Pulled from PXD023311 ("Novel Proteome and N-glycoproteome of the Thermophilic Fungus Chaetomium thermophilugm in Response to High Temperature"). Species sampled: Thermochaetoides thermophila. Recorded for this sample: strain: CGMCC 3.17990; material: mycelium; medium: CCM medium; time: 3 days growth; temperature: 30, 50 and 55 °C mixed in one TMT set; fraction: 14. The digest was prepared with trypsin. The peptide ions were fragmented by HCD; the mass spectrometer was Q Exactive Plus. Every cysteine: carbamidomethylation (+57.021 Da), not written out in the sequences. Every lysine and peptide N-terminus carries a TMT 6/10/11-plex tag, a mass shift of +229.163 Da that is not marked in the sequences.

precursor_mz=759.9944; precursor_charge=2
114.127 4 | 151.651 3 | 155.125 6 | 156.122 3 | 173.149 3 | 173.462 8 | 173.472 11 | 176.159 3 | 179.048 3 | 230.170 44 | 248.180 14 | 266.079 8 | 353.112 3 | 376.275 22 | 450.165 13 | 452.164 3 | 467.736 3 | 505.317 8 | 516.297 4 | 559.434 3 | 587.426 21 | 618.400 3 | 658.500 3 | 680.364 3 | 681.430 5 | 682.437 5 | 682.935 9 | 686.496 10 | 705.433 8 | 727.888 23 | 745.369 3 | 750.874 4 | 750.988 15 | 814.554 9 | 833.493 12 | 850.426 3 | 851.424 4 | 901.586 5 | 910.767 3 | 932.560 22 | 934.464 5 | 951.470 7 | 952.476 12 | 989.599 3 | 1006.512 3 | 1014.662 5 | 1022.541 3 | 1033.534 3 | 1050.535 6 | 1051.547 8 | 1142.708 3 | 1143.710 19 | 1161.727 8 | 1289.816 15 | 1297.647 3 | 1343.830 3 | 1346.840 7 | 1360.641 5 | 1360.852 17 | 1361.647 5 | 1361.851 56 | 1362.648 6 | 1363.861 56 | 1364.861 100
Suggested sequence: KVQSLEK, probability 99%
Mods: only the fixed ones; Chemical formula: C60[13C]12H126N13[15N]3O18; Mass error: -0.5 ppm; Bonds covered: 6 of 6; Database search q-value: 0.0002; Residues the ladder does not order: none
Assigned peaks: 230.170 -> cleaved tag, 376.275 -> y1, 505.317 -> y2, 559.434 -> a1, 587.426 -> b1, 618.400 -> y3, 658.500 -> a2, 686.496 -> b2, 705.433 -> y4, 750.988 -> precursor-H2O++, 814.554 -> b3, 833.493 -> y5, 901.586 -> b4, 932.560 -> y6, 1014.662 -> b5, 1143.710 -> b6